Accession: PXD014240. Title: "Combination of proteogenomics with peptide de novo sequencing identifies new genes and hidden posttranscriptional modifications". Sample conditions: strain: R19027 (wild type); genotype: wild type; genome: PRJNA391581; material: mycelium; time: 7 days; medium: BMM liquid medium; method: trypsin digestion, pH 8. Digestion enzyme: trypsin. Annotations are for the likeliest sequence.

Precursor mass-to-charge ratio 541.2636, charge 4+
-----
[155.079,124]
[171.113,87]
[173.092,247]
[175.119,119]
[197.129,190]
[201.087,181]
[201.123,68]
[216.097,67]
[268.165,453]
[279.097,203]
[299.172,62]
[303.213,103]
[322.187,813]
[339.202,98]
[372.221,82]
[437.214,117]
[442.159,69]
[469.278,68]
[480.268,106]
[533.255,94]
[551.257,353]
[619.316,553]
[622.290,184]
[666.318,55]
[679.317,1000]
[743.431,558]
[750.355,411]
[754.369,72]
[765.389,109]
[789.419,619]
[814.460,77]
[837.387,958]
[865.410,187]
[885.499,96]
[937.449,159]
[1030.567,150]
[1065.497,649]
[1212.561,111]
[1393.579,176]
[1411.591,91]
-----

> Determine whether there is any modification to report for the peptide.
Negative.

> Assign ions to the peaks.
679.317 y6, 837.387 y8, 322.187 y2, 1065.497 b10, 750.355 y7, 551.257 y4, 173.092 a2, 865.410 y16-NH3^2, 622.290 y5, 201.087 b2, 175.119 y1, 437.214 y3, 1212.561 b11, 765.389 b7, 533.255 b10^2, 201.123 internal-LS, 216.097 internal-NT, 666.318 b6

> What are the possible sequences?
AENTLHVGDQFLSAGANDFR (0.99)